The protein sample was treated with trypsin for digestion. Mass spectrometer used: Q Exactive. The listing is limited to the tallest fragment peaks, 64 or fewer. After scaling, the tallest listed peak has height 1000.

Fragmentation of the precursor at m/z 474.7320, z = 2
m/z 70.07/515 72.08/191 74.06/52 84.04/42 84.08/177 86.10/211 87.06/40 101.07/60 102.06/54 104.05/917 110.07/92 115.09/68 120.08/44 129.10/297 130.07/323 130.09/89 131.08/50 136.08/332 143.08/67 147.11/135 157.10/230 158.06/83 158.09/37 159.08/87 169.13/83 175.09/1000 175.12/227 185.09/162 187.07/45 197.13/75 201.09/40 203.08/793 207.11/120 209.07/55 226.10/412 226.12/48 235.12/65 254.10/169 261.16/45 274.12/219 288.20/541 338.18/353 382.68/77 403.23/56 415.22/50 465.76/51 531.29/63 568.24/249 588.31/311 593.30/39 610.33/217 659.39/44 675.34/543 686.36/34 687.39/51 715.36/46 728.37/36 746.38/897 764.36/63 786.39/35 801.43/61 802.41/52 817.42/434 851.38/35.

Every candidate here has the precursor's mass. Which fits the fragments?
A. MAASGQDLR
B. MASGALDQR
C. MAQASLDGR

A, sequence MAASGQDLR.

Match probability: 0.99
Annotated peaks: Q-17 immonium 84.04, L/I immonium 86.10, Q immonium 101.07, M immonium 104.05, internal AA-28 115.09, internal AS-28 131.08, internal AA 143.08, y1-17 158.09, internal AS 159.08, a2 175.09, y1 175.12, b2 203.08, b3 274.12, y2 288.20, y3 403.23, y4 531.29, y5 588.31, y6 675.34, y7-18 728.37, y7 746.38, y8 817.42